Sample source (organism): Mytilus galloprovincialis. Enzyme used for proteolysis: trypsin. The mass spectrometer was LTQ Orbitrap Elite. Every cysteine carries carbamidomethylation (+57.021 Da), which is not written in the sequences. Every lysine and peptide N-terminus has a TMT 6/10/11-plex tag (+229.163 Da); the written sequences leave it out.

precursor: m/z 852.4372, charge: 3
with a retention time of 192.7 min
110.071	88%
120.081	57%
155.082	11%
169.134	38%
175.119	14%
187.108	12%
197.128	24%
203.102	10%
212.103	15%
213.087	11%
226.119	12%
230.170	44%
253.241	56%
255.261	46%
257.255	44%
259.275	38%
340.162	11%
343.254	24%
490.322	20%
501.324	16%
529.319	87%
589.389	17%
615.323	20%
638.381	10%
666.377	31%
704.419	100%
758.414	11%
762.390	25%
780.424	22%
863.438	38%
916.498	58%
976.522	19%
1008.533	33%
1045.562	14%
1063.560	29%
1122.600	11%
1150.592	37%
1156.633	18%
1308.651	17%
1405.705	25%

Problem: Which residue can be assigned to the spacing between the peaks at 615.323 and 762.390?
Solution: A gap of 147.067 fits phenylalanine (F), residue mass 147.068.

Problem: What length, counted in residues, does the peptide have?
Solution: It contains 22 residues.

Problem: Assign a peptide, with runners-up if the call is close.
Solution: LFVDPDFSPGTSSLTFSGAQPR (99%)

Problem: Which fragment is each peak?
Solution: {"F immonium": 120.081, "internal-PG": 155.082, "y1": 175.119, "internal-DP": 213.087, "internal-QP": 226.119, "intact tag": 230.170, "b1": 343.254, "b2": 490.322, "b3": 589.389, "y6": 615.323, "b4": 704.419, "y7": 762.390, "y8": 863.438, "b6": 916.498, "y9": 976.522, "b7-H2O": 1045.562, "b7": 1063.560, "a8": 1122.600, "b8": 1150.592, "y13": 1308.651}

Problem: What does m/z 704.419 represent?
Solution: m/z 704.419 is due to b4, that is, the first 4 residues (LFVD), charge 1+.

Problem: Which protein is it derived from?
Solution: Uncharacterized protein (MGAL_10B042154, A0A8B6FP06), residues 26 to 47.

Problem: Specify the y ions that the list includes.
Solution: y1, y6, y7, y8, y9 and y13.